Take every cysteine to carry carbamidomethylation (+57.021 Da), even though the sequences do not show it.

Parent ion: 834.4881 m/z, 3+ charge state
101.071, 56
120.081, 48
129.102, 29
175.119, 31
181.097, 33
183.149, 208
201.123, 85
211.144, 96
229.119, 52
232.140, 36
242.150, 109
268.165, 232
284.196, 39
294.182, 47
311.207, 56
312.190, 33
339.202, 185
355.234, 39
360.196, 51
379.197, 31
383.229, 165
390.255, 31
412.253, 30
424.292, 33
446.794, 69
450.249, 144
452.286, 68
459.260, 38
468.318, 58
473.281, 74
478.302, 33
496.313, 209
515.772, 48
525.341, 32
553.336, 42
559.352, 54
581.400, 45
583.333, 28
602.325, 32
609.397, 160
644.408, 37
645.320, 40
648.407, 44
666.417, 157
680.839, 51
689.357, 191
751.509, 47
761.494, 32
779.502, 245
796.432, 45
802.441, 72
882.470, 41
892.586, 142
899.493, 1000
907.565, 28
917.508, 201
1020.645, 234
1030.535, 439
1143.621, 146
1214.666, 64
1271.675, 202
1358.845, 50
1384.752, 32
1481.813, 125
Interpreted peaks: Q immonium at 101.071, y1 at 175.119, b2-H2O at 181.097, int PL-CO at 183.149, int IS at 201.123, int PL at 211.144, y2 at 232.140, int IQ at 242.150, int PLG at 268.165, a3 at 284.196, b3-H2O at 294.182, b3 at 312.190, int IQP at 339.202, a4 at 355.234, y3 at 360.196, b4 at 383.229, int GLIQ at 412.253, y8^2 at 450.249, int LIQP at 452.286, a5 at 468.318, y4 at 473.281, b5-H2O at 478.302, b5 at 496.313, y9^2 at 515.772, a6 at 581.400, y5 at 602.325, b6 at 609.397, b7-H2O at 648.407, b7 at 666.417, y6 at 689.357, a8 at 751.509, b8-H2O at 761.494, b8 at 779.502, y15-H2O^2 at 796.432, y7 at 802.441, y8-NH3 at 882.470, b9 at 892.586, y8 at 899.493, b10 at 1020.645, y9 at 1030.535, y10 at 1143.621, y11 at 1214.666, y12 at 1271.675, b14 at 1358.845, y13 at 1384.752, y14 at 1481.813
Plausible peptides:
- PTLAIIGLIQPLGAIMPISELQGR (99%)
Modified residues: none
Theoretical neutral mass: 2500.4451 Da
Intensity explained: 86%
Bonds covered: 21 of 23
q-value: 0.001
Organism: Mus musculus

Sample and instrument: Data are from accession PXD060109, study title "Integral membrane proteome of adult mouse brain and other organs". Sample species: Mus musculus. Sample conditions: genotype: wild type; material: bladder; extract: integral membrane fraction (carbonate-extracted); time: adult. The enzyme used for digestion was trypsin.